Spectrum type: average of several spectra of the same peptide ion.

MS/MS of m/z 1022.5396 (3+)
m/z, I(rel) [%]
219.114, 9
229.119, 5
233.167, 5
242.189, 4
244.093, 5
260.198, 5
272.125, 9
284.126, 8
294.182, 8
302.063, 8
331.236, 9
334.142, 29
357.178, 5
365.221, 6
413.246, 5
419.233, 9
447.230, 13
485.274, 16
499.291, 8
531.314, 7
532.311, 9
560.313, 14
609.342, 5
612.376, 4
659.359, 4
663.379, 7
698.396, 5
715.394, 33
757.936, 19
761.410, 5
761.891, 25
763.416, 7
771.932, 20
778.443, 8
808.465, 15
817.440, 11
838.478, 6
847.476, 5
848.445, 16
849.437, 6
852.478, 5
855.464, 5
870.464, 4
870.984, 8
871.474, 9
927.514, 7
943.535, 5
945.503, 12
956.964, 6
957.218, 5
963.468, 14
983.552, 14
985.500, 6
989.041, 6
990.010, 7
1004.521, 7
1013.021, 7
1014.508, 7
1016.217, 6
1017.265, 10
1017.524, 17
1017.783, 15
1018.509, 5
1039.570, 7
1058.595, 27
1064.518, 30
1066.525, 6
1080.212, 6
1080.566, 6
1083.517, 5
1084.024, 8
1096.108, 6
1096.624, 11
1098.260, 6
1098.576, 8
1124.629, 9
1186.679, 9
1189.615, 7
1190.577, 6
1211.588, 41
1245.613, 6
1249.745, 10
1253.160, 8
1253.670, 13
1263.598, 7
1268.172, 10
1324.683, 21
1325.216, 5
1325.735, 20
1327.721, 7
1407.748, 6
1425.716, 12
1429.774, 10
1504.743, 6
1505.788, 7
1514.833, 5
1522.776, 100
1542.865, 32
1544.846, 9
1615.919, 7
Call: FAAL[+15.9949]LQEGTIKQNIPTLFTDSTEAEAIK - very strong
Mods: oxidation on L4
Monoisotopic mass: 3064.5968 Da
Matched intensity: 34%
Backbone bonds with an ion: 14 of 27
Fragment assignments:
1522.776  y14
1211.588  y11
1064.518  y10
761.891  y14^2
1324.683  y12
848.445  y8
560.313  int(PTLFT)
963.468  y9
1425.716  y13
1268.172  b23^2
419.233  b4
272.125  int(AEA)
532.311  b5
871.474  b16^2
219.114  b2
331.236  y3
531.314  y5
849.437  y8 isotope
761.410  y7
260.198  y2
242.189  y2-18

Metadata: Sample species: Escherichia coli. Which fragmentation method? HCD.